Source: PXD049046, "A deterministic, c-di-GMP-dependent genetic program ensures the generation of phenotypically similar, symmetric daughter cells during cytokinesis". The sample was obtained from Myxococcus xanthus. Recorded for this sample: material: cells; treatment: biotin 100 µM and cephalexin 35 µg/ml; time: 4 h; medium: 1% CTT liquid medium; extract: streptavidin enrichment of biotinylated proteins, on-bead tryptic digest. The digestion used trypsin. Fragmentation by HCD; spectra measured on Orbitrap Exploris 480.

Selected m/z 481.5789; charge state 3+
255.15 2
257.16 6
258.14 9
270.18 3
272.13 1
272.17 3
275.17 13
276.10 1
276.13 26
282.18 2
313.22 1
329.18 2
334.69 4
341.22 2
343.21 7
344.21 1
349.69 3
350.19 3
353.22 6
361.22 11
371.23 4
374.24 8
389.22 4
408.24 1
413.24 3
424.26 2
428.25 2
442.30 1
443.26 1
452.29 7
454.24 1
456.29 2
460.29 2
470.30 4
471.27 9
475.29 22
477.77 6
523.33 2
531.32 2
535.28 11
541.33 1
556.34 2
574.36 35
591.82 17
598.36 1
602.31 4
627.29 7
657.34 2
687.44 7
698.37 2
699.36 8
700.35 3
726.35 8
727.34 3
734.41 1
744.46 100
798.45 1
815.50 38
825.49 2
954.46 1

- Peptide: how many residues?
  Number of residues: 12.

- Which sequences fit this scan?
  1. EMLDRVPMQAPR, 99%

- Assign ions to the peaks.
  255.15 (y2-17), 272.17 (y2), 343.21 (y3), 350.19 (y6(2+)), 454.24 (y4-17), 471.27 (y4), 477.77 (y8(2+)), 535.28 (y9(2+)), 591.82 (y10(2+)), 602.31 (y5), 627.29 (b5-18), 657.34 (y11(2+)), 699.36 (y6), 727.34 (b6-17), 954.46 (b8-18)
Probable co-eluting peptide: FAGLVTVQK (2+), giving 275.17 (y2), 276.13 (b3), 374.24 (y3), 389.22 (b4), 475.29 (y4), 574.36 (y5), 687.44 (y6), 744.46 (y7), 815.50 (y8)